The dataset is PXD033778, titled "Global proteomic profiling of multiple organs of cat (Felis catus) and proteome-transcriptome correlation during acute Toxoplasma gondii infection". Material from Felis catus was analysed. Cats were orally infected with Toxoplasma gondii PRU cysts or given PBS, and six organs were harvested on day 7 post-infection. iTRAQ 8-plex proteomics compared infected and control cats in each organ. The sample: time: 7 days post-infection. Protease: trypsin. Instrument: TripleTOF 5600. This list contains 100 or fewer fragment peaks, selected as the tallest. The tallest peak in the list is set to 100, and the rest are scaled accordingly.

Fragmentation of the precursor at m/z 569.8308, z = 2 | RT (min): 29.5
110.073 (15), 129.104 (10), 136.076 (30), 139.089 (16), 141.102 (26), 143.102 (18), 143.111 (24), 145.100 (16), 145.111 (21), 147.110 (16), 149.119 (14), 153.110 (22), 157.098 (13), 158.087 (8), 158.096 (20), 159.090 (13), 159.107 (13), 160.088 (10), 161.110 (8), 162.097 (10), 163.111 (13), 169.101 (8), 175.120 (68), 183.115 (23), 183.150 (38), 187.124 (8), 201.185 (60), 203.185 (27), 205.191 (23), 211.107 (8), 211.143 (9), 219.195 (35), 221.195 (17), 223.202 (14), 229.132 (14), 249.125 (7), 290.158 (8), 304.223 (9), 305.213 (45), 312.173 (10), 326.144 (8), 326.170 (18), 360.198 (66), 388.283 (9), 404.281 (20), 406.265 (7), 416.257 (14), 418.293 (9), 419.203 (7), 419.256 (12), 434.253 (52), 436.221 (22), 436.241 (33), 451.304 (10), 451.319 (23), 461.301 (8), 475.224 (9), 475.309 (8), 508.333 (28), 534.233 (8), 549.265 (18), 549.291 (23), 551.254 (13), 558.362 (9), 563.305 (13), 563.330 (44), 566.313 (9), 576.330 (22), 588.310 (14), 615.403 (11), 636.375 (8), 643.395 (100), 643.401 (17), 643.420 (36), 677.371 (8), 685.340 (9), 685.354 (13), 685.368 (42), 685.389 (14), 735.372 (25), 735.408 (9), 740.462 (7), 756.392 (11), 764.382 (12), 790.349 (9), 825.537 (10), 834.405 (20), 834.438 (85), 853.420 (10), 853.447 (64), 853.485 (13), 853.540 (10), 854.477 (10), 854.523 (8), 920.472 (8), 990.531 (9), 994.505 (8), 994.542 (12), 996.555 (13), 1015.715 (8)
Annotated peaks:
ion	m/z
y1	175.120
y4	416.257
y5	563.330
y7	735.372
b1	404.281
b2	461.301
b3	576.330
y2-NH3	229.132
whole tag	305.213
Possible peptides:
1. (+304.21)-VGDFGLAR [90%]
Modified residues: an iTRAQ 8-plex tag on the N-terminus
Elemental formula: C44[13C]7H83N14[15N]O14
Matched intensity: 13%
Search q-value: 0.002
Measured neutral mass: 1137.647 Da
Order taken from the database: G5-A7